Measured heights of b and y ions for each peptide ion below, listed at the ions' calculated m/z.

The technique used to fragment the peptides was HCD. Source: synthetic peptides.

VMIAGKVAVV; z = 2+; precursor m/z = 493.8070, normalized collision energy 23
[118.086:210] y1
[217.155:78] y2
[231.116:832] b2
[288.192:38] y3
[344.200:213] b3
[378.753:240] y8 2+
[385.733:52] b8 2+
[415.237:88] b4
[435.267:71] b9 2+
[444.273:106] y9 2+
[472.259:11] b5
[515.355:19] y5
[572.377:341] y6
[600.354:20] b6
[643.414:671] y7
[699.422:44] b7
[756.498:999] y8
[770.459:272] b8
[869.528:241] b9
[887.538:80] y9

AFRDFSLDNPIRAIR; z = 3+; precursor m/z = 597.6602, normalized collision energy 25
[175.119:63] y1
[219.113:7] b2
[359.240:8] y3
[363.243:22] y6 2+
[375.214:20] b3
[420.264:999] y7 2+
[476.730:13] b8 2+
[477.778:12] y8 2+
[490.241:24] b4
[533.751:13] b9 2+
[577.836:21] y10 2+
[651.370:55] y11 2+
[708.883:45] y12 2+
[716.870:9] b12 2+
[724.341:13] b6
[752.389:10] b13 2+
[808.931:66] b14 2+
[952.452:238] b8
[1066.495:10] b9

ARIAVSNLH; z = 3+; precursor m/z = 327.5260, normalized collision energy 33
[156.077:999] y1
[228.146:421] b2
[269.161:152] y2
[341.230:271] b3
[383.204:54] y3
[412.267:622] b4
[470.236:165] y4
[511.335:43] b5
[569.304:17] y5

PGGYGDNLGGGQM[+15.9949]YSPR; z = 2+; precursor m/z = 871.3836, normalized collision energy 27
[155.081:75] b2
[175.119:69] y1
[212.103:143] b3
[272.172:316] y2
[359.204:261] y3
[375.166:162] b4
[432.188:83] b5
[522.267:126] y4
[547.215:592] b6
[661.258:122] b7
[669.302:75] y5
[684.304:36] y13 2+
[765.836:73] y14 2+
[774.342:265] b8
[794.346:92] y15 2+
[797.361:54] y6
[822.857:108] y16 2+
[831.363:109] b9
[854.383:185] y7
[911.404:263] y8
[968.425:999] y9
[1073.465:47] b12
[1081.510:254] y10
[1195.552:314] y11
[1310.579:80] y12
[1367.601:226] y13
[1383.563:44] b14
[1470.595:49] b15

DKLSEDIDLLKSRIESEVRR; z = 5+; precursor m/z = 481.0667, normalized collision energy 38
[175.119:637] y1
[215.648:575] y3 2+
[244.129:216] b2
[280.169:17] y4 2+
[287.148:21] b5 2+
[323.685:276] y5 2+
[331.220:13] y2
[344.661:22] b6 2+
[357.213:255] b3
[377.879:68] y9 3+
[388.206:21] y6 2+
[420.577:364] y10 3+
[430.288:42] y3
[444.245:112] b4
[444.749:53] y7 2+
[458.272:804] y11 3+
[495.967:752] y12 3+
[522.799:21] y8 2+
[534.309:999] y13 3+
[566.315:239] y9 2+
[572.004:161] y14 3+
[573.288:143] b5
[610.346:156] y15 3+
[630.363:398] y10 2+
[646.363:48] y5
[653.360:50] y16 3+
[682.371:81] y17 3+
[686.905:322] y11 2+
[688.315:383] b6
[743.447:88] y12 2+
[800.960:146] y13 2+
[857.502:21] y14 2+
[915.016:24] y15 2+
[916.426:44] b8